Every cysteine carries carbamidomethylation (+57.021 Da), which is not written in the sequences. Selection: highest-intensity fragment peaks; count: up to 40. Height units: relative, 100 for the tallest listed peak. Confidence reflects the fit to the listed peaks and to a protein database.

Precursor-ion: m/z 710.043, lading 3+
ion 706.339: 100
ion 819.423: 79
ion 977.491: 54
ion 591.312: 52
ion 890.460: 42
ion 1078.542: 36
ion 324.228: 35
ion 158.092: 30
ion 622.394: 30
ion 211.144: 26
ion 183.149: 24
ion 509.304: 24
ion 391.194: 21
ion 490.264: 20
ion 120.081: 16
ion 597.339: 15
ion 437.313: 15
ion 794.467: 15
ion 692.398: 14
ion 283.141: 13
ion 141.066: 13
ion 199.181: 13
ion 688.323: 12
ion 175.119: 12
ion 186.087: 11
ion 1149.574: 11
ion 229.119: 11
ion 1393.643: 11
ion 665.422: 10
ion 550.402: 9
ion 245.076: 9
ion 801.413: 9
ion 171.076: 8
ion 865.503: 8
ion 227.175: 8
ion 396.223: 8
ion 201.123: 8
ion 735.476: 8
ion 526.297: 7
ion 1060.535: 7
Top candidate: NAPILILDEATSALDTVSER - 99%
Monoisotopic mass: 2127.1059 Da
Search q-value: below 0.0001
Measured neutral mass: 2127.107 Da
What each peak is:
  158.092 a2
  175.119 y1
  183.149 int PI-CO
  186.087 b2
  199.181 int IL-CO
  201.123 int TV
  211.144 int PI
  227.175 int IL
  229.119 int LD
  245.076 int DE
  283.141 b3
  324.228 int PIL
  391.194 y3
  396.223 b4
  437.313 int PILI
  490.264 y4
  509.304 b5
  591.312 y5
  622.394 b6
  665.422 int PILILD
  688.323 y6-H2O
  706.339 y6
  735.476 b7
  801.413 y7-H2O
  819.423 y7
  890.460 y8
  977.491 y9
  1060.535 y10-H2O
  1078.542 y10
  1149.574 y11
  1393.643 y13

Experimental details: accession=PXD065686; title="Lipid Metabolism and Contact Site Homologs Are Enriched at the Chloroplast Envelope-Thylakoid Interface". The biological material was derived from Lathyrus oleraceus. The sample: material: chloroplast membrane fraction; extract: sucrose gradient membrane fraction, in-gel tryptic digest. The proteins had been digested by trypsin. Note that the instrument was Orbitrap Eclipse.